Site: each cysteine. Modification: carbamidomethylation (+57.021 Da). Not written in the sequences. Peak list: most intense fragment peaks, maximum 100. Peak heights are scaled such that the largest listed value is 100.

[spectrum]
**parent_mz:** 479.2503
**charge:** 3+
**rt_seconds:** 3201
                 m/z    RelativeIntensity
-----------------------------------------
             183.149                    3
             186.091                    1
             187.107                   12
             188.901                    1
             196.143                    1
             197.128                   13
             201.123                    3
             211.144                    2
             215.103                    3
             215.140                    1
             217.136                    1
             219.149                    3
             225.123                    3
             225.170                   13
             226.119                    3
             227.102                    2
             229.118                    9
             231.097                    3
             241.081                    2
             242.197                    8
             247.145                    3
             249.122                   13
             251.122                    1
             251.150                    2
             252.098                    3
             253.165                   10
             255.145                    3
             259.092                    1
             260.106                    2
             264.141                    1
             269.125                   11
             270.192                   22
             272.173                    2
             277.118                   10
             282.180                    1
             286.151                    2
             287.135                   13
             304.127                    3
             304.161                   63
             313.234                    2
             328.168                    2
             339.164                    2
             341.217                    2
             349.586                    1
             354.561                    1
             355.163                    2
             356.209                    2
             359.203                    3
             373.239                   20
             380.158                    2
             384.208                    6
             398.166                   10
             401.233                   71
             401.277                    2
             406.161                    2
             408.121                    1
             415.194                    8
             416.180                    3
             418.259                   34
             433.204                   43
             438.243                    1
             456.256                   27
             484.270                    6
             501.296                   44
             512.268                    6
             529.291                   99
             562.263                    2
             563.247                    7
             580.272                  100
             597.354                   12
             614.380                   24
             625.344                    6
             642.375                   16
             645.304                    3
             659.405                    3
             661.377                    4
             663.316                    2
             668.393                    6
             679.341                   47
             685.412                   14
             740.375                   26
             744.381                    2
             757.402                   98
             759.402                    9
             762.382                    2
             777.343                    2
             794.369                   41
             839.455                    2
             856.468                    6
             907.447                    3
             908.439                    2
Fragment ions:
| m/z | ion |
|---|---|
| 304.161 | y2 |
| 433.204 | y3 |
| 580.272 | y4 |
| 679.341 | y5 |
| 794.369 | y6 |
| 907.447 | y7 |
| 270.192 | b2 |
| 401.233 | b3 |
| 529.291 | b4 |
| 642.375 | b5 |
| 757.402 | b6 |
| 856.468 | b7 |
| 286.151 | y2-H2O |
| 287.135 | y2-NH3 |
| 415.194 | y3-H2O |
| 416.180 | y3-NH3 |
| 562.263 | y4-H2O |
| 563.247 | y4-NH3 |
| 777.343 | y6-NH3 |
| 253.165 | b2-NH3 |
| 384.208 | b3-NH3 |
| 512.268 | b4-NH3 |
| 625.344 | b5-NH3 |
| 740.375 | b6-NH3 |
| 242.197 | a2 |
| 373.239 | a3 |
| 501.296 | a4 |
| 614.380 | a5 |
| 187.107 | internal-DV-CO |
| 201.123 | internal-LD-CO |
| 215.103 | internal-DV |
| 219.149 | internal-VF-CO |
| 229.118 | internal-LD |
| 231.097 | internal-EE-CO |
| 241.081 | internal-EE-H2O |
| 247.145 | internal-VF |
| 249.122 | internal-FE-CO |
| 259.092 | internal-EE |
| 260.106 | internal-MQ |
| 277.118 | internal-FE |
| 406.161 | internal-FEE |
Leading candidate: RLMQLDVFEER, 99%
Elemental formula: C62H102N18O19S
Mass error: +0.1 ppm
Explained intensity: 79%
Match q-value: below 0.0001
Residues the ladder does not order: R1-L2, E10-R11

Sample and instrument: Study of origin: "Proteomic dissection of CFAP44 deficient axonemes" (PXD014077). The sample was prepared from Leishmania mexicana MHOM/GT/2001/U1103. The proteins were cleaved with trypsin. The spectra come from Q Exactive, and fragmentation was by HCD.